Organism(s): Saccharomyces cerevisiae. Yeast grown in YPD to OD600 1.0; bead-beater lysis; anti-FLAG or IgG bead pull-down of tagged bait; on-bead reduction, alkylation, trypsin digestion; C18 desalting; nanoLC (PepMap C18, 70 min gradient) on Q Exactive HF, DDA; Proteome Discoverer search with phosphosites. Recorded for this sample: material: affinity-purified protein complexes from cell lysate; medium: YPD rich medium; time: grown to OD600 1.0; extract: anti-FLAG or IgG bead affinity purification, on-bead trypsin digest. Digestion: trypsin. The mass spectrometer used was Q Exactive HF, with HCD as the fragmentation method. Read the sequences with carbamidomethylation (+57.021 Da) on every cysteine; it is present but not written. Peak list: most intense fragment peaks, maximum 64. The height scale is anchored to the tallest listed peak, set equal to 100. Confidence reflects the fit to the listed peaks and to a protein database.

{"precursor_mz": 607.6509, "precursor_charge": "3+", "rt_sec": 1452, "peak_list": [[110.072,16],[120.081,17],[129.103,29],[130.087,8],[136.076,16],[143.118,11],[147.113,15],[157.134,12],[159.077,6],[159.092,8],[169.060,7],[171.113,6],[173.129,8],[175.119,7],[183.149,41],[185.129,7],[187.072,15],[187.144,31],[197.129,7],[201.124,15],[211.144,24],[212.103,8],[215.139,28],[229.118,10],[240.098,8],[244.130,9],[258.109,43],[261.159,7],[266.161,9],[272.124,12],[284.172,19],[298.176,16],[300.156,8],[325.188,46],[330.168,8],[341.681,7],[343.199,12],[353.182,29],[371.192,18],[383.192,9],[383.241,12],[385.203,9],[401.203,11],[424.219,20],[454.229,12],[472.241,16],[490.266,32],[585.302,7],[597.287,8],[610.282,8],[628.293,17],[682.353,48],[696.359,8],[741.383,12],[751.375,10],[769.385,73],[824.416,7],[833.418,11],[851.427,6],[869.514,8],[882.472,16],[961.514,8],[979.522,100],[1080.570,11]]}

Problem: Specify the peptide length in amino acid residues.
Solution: It has 18 residues.

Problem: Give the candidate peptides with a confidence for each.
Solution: EGAIAADLTPISPSDVHK (confidence 0.99)

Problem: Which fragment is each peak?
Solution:
979.522 y9
769.385 y7
682.353 y6
258.109 b3
183.149 int PI-CO
490.266 y9²⁺
187.144 int LT-CO
353.182 b4-H2O
129.103 y1-H2O
215.139 int LT
211.144 int PI
424.219 b5-H2O
284.172 y2
371.192 b4
628.293 b7
298.176 int PIS
882.472 y8
110.072 immonium H
187.072 b2
201.124 int IS
147.113 y1
343.199 a4
272.124 int SPS
741.383 b8
383.241 y3
157.134 int AI-CO
1080.570 y10
401.203 int ADLT
751.375 y7-H2O
229.118 int DL
266.161 y2-H2O
330.168 int DLT
130.087 y1-NH3
240.098 b3-H2O
961.514 y9-H2O
173.129 int IS-CO
597.287 int PISPSD
610.282 b7-H2O
300.156 int ADL
585.302 y5
197.129 int LT-H2O
824.416 b9-H2O
169.060 b2-H2O
341.681 y6²⁺
185.129 int AI
159.077 a2

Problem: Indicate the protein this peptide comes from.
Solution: ATP-dependent 6-phosphofructokinase subunit beta (PFK2, P16862), residues 447 to 464.

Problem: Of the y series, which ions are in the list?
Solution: y1, y2, y3, y5, y6, y7, y8, y9 and y10.